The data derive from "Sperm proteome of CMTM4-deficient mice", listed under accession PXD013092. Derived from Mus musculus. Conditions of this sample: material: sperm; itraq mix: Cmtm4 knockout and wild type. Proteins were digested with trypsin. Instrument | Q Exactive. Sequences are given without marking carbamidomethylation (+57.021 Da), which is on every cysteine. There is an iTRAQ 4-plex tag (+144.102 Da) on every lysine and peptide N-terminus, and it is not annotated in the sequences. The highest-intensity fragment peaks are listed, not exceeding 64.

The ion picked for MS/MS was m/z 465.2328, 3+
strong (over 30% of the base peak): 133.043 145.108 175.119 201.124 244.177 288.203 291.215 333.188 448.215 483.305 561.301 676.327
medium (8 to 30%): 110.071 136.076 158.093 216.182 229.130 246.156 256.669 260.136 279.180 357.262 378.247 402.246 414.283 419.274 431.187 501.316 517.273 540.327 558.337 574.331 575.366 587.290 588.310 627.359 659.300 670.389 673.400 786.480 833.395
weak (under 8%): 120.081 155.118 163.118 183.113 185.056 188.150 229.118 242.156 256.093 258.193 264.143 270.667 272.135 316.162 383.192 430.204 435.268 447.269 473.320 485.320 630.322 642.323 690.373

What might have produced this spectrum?
VIGSGCN(deam)LDSAR - almost certain

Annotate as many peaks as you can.
448.22: y4, 333.19: y3, 175.12: y1, 676.33: y6, 483.31: b4-H2O, 561.30: y5, 145.11: cleaved tag, 244.18: b1, 201.12: int. N(deam)L-CO, 133.04: Imm-C(cam), 357.26: b2, 501.32: b4, 414.28: b3, 558.34: b5, 158.09: y1-NH3, 540.33: b5-H2O, 216.18: a1, 431.19: y4-NH3, 659.30: y6-NH3, 833.40: b7, 229.13: y2-NH3, 246.16: y2, 316.16: y3-NH3, 430.20: y4-H2O, 229.12: int. N(deam)L, 473.32: a4

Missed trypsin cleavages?
It has none.

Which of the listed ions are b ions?
b1, b2, b3, b4, b5 and b7.

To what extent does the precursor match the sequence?
We calculate m/z 465.2336, so the error is -1.7 ppm.

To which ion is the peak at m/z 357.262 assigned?
m/z 357.262 = b2; the first 2 residues (VI), charge 1+.